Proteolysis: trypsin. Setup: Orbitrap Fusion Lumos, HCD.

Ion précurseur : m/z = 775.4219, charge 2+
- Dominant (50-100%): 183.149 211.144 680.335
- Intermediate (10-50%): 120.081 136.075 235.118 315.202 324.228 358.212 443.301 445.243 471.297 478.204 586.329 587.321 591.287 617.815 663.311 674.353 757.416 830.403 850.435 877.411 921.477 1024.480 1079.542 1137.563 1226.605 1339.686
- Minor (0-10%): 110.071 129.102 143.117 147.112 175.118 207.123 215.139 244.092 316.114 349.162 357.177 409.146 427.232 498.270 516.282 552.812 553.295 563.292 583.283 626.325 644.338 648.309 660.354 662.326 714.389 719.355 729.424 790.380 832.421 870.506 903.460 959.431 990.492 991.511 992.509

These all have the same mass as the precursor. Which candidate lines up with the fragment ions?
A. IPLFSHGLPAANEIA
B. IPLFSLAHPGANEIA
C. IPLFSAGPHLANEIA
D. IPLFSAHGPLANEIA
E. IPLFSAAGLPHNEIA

Option E.

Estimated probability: 99%
Explained peaks:
583.283 y5+
680.335 y6+
850.435 y8+
921.477 y9+
992.509 y10+
1079.542 y11+
1226.605 y12+
1339.686 y13+
211.144 b2+
324.228 b3+
471.297 b4+
757.416 b8+
870.506 b9+
552.812 b11++
674.353 b13++
662.326 y6-H2O+
663.311 y6-NH3+
832.421 y8-H2O+
903.460 y9-H2O+
183.149 a2+
443.301 a4+
729.424 a8+
207.123 PH-CO internal
235.118 PH internal
244.092 NE internal
349.162 PHN internal
357.177 NEI internal
358.212 PLF internal
445.243 PLFS internal
478.204 PHNE internal
516.282 PLFSA internal
587.321 PLFSAA internal
591.287 PHNEI internal
110.071 imm. H
120.081 imm. F